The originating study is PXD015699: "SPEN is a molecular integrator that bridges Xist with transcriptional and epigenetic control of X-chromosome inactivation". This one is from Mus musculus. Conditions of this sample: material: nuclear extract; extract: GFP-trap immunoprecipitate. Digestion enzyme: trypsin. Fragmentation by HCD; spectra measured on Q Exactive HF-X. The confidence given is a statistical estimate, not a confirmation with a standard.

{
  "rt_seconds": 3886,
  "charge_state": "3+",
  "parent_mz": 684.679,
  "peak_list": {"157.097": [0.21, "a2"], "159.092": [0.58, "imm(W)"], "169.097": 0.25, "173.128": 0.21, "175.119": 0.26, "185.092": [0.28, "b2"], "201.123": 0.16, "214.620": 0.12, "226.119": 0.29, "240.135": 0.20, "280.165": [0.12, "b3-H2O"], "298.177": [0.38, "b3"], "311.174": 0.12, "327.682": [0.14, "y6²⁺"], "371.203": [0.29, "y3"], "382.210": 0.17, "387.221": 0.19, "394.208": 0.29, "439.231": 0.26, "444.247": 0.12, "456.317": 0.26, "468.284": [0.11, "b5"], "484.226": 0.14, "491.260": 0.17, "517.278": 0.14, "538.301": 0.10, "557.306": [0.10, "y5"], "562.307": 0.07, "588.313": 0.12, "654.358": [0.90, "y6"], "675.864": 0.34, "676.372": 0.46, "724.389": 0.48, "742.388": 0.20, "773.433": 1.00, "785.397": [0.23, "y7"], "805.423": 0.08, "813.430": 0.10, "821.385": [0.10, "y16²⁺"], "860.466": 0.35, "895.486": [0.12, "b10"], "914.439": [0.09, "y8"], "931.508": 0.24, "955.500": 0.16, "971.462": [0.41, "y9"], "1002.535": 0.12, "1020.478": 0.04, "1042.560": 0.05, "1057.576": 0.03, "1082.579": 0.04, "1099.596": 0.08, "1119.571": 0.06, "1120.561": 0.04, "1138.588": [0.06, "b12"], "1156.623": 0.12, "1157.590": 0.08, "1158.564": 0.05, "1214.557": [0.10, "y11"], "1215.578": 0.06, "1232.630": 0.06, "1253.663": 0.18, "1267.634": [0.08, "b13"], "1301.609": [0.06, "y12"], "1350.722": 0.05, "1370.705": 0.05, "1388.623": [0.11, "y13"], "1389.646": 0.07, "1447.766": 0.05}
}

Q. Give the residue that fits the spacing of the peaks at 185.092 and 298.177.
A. The two peaks differ by 113.085; this matches leucine or isoleucine (L/I), residue mass 113.084.

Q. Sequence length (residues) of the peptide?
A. Length: 20 residues.

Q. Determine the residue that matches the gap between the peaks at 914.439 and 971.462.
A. The spacing of 57.023 matches glycine (G), whose residue mass is 57.021.

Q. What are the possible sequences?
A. SPLLGPVSSGWGEMPSVHSK
Probability correct: 99%
Probable co-eluting peptide: AAAPAPQPPPGPAASPGSLLMR (3+, m/z 685.37): y1 = 175.119; b4 = 311.174; b5 = 382.210; y7 = 773.433; y8 = 860.466; y9 = 931.508; b11 = 955.500; y10 = 1002.535; y11 = 1099.596; y13 = 1253.663; y14 = 1350.722; y15 = 1447.766